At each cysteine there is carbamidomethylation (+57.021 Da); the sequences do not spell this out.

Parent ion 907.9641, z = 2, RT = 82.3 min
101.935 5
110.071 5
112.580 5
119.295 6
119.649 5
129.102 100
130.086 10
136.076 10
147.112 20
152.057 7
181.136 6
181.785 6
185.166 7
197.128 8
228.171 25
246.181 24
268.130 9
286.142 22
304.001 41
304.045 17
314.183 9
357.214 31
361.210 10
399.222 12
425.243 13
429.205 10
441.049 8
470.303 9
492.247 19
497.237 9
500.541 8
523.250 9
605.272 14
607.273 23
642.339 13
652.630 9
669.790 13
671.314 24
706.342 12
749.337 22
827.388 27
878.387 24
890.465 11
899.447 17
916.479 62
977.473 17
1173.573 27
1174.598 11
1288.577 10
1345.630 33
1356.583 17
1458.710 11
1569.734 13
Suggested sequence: VKELGN(+0.98)GAEPLVDMDVK
Confidence: 0.98
Other candidates: -
Precursor mass error: +0.3 ppm; Share of listed intensity explained: 51%; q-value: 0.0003; Taxon: Helicobacter cinaedi; Measured neutral mass: 1813.914 Da
Ions assigned:
y1	147.112
y2	246.181
y3	361.210
y4	492.247
y5	607.273
y6	706.342
y8	916.479
y11	1173.573
y13	1345.630
y14	1458.710
b2	228.171
b3	357.214
b4	470.303
b6	642.339
b9	899.447
b15	1569.734
y1-H2O	129.102
y1-NH3	130.086

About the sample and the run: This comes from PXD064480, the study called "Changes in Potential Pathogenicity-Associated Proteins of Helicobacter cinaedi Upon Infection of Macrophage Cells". Sample source (organism): Helicobacter cinaedi CCUG 18818 = ATCC BAA-847. Enzyme: trypsin. Spectrometer: Q Exactive HF.